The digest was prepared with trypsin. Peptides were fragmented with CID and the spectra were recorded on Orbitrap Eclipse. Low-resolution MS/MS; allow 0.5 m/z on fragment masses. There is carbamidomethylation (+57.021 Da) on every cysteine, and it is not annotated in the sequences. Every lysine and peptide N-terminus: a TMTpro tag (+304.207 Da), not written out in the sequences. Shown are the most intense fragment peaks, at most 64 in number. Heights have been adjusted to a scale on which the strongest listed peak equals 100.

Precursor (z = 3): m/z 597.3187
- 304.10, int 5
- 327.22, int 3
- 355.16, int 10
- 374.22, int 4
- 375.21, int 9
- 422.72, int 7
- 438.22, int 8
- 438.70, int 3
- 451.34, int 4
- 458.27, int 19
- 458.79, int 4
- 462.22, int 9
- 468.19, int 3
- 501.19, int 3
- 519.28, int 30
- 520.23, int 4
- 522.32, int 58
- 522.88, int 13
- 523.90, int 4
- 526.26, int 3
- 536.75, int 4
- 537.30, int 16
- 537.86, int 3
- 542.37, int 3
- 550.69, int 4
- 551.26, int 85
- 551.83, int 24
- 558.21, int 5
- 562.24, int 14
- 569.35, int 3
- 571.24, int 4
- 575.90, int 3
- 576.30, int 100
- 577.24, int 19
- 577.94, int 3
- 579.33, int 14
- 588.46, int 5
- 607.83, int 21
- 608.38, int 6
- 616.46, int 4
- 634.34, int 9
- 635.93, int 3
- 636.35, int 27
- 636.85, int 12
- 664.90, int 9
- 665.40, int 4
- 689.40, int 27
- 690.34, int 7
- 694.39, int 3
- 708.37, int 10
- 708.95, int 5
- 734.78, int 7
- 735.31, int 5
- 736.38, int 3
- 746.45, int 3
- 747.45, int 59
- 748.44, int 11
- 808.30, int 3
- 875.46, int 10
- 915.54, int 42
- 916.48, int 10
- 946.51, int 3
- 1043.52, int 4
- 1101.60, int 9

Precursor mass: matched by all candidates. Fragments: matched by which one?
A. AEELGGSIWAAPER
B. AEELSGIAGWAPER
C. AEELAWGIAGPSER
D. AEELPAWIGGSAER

Result: D, AEELPAWIGGSAER.

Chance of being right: 0.99
Peak identities:
| m/z | ion |
|---|---|
| 304.10 | y2 |
| 375.21 | y3 |
| 438.22 | y8^2 |
| 458.27 | b6^2 |
| 462.22 | y4 |
| 519.28 | y5 |
| 520.23 | y5 13C |
| 522.32 | y10^2 |
| 551.26 | b7^2 |
| 576.30 | y6 |
| 577.24 | y6 13C |
| 607.83 | b8^2 |
| 634.34 | b3 |
| 636.35 | b9^2 |
| 664.90 | b10^2 |
| 689.40 | y7 |
| 690.34 | y7 13C |
| 747.45 | b4 |
| 748.44 | b4 13C |
| 875.46 | y8 |
| 915.54 | b6 |
| 916.48 | b6 13C |
| 946.51 | y9 |
| 1043.52 | y10 |
| 1101.60 | b7 |